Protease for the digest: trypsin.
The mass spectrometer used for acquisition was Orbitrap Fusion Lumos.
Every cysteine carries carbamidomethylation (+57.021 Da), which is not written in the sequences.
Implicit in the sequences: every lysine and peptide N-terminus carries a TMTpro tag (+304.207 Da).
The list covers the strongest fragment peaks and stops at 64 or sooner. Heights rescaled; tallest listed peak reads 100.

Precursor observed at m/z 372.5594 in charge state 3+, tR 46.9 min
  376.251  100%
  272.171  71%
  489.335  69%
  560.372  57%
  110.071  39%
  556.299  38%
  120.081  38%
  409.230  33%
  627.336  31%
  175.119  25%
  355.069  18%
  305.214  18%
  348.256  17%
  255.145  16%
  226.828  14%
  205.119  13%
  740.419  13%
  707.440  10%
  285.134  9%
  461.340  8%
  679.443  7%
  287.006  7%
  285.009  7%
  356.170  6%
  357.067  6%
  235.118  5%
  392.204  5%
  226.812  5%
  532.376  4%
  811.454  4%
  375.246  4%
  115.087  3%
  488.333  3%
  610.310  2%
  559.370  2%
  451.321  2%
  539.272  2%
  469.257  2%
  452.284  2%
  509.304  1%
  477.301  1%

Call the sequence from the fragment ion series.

Precursor m/z = 372.5594, charge = 3+, neutral mass = 1114.656 Da.

y-ion series, C-terminus onward, starting at 19.018 (water plus a proton):
y1 175.119: +156.101 = R
y2 272.171: +97.052 = P
y3 409.230: +137.059 = H
y4 556.299: +147.069 = F
y5 627.336: +71.037 = A
y6 740.419: +113.083 = L/I
From the last y ion up to MH+: 375.24 = A with the terminal +304.21

From the N-terminus, the b series, with one proton (1.007) as its origin:
b1 376.251: +375.244 = A with the terminal +304.21
b2 489.335: +113.084 = L/I
b3 560.372: +71.037 = A
b4 707.440: +147.068 = F
From the last b ion to the whole peptide (MH+, less water): 390.21 = residues not identified by this step

Record: peptide ALAFHPR, matched; mass 1114.657 Da, calculated. These steps cannot tell L from I.

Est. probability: 99%
Fragment ions:
175.119 y1
272.171 y2
409.230 y3
205.119 y3(2+)
556.299 y4
627.336 y5
740.419 y6
376.251 b1
489.335 b2
560.372 b3
707.440 b4
255.145 y2-NH3
392.204 y3-NH3
539.272 y4-NH3
610.310 y5-NH3
348.256 a1
461.340 a2
532.376 a3
679.443 a4
235.118 int(HP)
285.134 int(FH)
356.170 int(AFH)
469.257 int(LAFH)
110.071 immonium H
120.081 immonium F
305.214 intact tag